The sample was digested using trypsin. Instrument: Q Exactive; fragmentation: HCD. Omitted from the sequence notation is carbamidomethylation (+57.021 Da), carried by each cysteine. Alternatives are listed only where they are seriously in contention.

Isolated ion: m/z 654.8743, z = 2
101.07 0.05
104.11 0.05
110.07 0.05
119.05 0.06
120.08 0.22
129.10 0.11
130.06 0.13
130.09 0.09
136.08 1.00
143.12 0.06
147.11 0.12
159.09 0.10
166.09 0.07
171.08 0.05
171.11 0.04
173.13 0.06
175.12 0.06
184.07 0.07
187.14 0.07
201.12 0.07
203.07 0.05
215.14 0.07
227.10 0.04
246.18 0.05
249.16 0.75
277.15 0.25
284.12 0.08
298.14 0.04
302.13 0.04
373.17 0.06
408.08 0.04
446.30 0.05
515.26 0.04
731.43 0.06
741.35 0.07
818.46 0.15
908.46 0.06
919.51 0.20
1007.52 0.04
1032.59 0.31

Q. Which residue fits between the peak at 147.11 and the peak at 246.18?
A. Delta = 99.07; match: valine (V) (residue mass 99.07).

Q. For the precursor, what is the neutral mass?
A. The value is 1307.734 Da, the product of (m/z − 1.00728) and 2.

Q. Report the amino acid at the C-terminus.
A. K (lysine).

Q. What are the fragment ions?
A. {"136.08": "immonium Y", "249.16": "a2", "1032.59": "y10", "277.15": "b2", "919.51": "y9", "818.46": "y8", "147.11": "y1", "129.10": "y1-H2O", "130.09": "y1-NH3", "215.14": "internal LT", "201.12": "internal SI", "187.14": "internal LT-CO", "731.43": "y7", "173.13": "internal SI-CO", "143.12": "internal GL-CO", "373.17": "internal SGLD", "446.30": "y4", "246.18": "y2", "203.07": "internal DS", "171.11": "internal GL"}

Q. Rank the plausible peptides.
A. YILTSGLDSIVK, probability 0.99